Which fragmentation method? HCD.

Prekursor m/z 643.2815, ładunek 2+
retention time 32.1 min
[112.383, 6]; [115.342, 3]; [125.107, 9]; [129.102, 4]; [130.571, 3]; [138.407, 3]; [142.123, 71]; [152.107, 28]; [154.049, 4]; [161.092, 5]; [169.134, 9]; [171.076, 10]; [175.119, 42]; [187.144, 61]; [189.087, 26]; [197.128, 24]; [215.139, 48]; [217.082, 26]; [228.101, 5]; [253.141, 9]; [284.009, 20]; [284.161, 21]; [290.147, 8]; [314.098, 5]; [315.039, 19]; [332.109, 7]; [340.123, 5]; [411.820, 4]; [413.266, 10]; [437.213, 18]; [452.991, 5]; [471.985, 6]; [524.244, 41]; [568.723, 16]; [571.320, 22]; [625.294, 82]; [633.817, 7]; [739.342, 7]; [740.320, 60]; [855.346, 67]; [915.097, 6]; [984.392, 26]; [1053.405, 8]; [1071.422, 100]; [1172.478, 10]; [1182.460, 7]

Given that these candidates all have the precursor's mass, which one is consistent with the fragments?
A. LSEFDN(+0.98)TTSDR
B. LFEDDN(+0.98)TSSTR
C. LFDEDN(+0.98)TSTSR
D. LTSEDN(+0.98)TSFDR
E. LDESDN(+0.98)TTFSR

Answer: D

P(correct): 99%
Explained peaks: 161.09 = int(TS-CO), 171.08 = int(TS-H2O), 175.12 = y1, 187.14 = a2, 189.09 = int(TS), 197.13 = b2-H2O, 215.14 = b2, 217.08 = int(SE), 284.16 = b3-H2O, 290.15 = y2, 314.10 = int(SED-H2O), 332.11 = int(SED), 437.21 = y3, 524.24 = y4, 625.29 = y5, 740.32 = y6, 855.35 = y7, 984.39 = y8, 1053.41 = y9-H2O, 1071.42 = y9, 1172.48 = y10